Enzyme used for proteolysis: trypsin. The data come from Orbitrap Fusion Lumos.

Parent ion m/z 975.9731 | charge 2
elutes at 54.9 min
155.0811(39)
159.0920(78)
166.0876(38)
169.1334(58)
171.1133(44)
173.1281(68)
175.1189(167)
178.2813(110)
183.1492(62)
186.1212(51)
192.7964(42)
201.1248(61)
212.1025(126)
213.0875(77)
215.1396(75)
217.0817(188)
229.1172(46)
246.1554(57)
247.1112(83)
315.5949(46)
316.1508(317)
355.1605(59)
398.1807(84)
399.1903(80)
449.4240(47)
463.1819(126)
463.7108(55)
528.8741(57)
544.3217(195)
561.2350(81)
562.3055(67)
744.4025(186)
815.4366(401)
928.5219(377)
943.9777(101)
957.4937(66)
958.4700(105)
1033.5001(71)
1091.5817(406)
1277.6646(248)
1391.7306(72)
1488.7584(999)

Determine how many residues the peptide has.
The peptide is 17 residues long.

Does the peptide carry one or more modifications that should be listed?
Yes. Modification entry: oxidation on M4.

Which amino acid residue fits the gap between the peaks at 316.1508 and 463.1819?
Measured gap 147.0311 versus residue mass 147.0354: a match to methionine (M) with oxidation.

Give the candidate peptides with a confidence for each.
TDVM(ox)PNWYIAAEGLQAR, 0.99

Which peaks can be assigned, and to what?
1488.76 y13
1091.58 y10
815.44 y8
928.52 y9
316.15 b3
1277.66 y11
544.32 y5
217.08 b2
744.40 y7
175.12 y1
212.10 PN internal
463.18 b4
943.98 parent-CH4SO++
398.18 PNW internal
247.11 VM(ox) internal
399.19 b4-CH4SO
159.09 W immonium
246.16 y2
171.11 GL internal

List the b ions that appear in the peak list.
b2, b3 and b4.

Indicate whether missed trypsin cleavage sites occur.
None.

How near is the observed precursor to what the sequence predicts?
m/z (calc) = 975.9726; error = +0.6 ppm.

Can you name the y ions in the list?
y1, y2, y5, y7, y8, y9, y10, y11 and y13.